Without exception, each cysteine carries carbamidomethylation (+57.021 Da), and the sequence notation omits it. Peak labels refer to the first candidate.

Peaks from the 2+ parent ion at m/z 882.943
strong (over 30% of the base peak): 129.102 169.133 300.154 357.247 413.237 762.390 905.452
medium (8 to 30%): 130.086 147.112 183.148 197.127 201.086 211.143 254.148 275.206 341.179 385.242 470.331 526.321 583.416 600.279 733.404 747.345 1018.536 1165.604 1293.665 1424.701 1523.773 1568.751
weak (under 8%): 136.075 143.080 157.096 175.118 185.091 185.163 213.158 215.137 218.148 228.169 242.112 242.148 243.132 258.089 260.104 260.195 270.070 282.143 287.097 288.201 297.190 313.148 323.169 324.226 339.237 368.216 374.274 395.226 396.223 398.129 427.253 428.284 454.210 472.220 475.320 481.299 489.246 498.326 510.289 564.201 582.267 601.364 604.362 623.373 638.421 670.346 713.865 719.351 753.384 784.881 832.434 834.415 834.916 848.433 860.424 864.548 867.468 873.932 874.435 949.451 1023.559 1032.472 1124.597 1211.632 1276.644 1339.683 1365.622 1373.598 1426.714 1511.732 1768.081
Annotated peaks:
m/z 129.102: y1-H2O
m/z 130.086: y1-NH3
m/z 147.112: y1
m/z 157.096: internal VG
m/z 169.133: a2
m/z 197.127: b2
m/z 228.169: internal VK
m/z 254.148: b3
m/z 260.104: internal MQ
m/z 275.206: y2
m/z 323.169: b4-H2O
m/z 341.179: b4
m/z 357.247: y3-NH3
m/z 374.274: y3
m/z 454.210: b5-H2O
m/z 472.220: b5
m/z 475.320: y4
m/z 582.267: b6-H2O
m/z 600.279: b6
m/z 604.362: y5
m/z 719.351: a7
m/z 733.404: y6
m/z 747.345: b7
m/z 784.881: y14(2+)
m/z 832.434: a8
m/z 834.415: y15(2+)
m/z 834.916: y15(2+) M+1
m/z 848.433: y7
m/z 860.424: b8
m/z 873.932: precursor-H2O(2+)
m/z 874.435: precursor-NH3(2+)
m/z 905.452: y8
m/z 1018.536: y9
m/z 1032.472: b10
m/z 1165.604: y10
m/z 1276.644: y11-NH3
m/z 1293.665: y11
m/z 1373.598: b13-H2O
m/z 1424.701: y12
m/z 1511.732: y13
m/z 1568.751: y14
Best hit: PVGSMQFLGDEETVKK - firm, 99%
Elemental formula: C77H125N19O26S
Monoisotopic mass: 1763.8764 Da
Share of listed intensity explained: 56%
Protein match: Phosphoglycerate mutase (pgam1b, A0A671TEY4)
Taxon: Sparus aurata

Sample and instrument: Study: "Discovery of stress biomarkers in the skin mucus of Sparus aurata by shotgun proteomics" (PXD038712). The analysed material came from Sparus aurata. Recorded for this sample: material: skin mucus; treatment: hypoxia. The digest was prepared with trypsin. MS used: Q Exactive.